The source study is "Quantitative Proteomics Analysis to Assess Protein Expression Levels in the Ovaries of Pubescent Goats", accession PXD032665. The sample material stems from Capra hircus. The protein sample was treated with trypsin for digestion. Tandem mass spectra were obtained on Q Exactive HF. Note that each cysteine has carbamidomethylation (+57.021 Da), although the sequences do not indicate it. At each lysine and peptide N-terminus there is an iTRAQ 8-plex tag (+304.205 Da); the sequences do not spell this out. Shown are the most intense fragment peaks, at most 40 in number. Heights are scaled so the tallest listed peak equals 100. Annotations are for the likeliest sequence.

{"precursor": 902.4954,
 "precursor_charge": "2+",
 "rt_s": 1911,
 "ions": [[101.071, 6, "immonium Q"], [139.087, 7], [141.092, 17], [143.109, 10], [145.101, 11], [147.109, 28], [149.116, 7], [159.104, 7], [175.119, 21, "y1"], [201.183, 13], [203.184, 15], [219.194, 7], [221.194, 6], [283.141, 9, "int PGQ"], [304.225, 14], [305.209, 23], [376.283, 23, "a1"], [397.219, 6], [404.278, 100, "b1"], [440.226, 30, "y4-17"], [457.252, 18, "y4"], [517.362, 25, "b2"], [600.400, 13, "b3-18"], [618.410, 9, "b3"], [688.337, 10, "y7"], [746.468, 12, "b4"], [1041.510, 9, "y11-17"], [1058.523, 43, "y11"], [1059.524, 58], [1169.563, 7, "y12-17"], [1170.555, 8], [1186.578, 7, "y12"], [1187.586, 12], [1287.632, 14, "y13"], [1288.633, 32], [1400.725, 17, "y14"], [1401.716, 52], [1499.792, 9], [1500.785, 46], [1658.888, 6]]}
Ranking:
- VLTQPSSVSGSPGQR - 99%
Calculated mass: 1802.9793 Da | Precursor error: -1.7 ppm | Share of listed intensity explained: 49% | Bond coverage: 7 of 14 | Organism: Capra hircus | Cleavage: one end was not made by the enzyme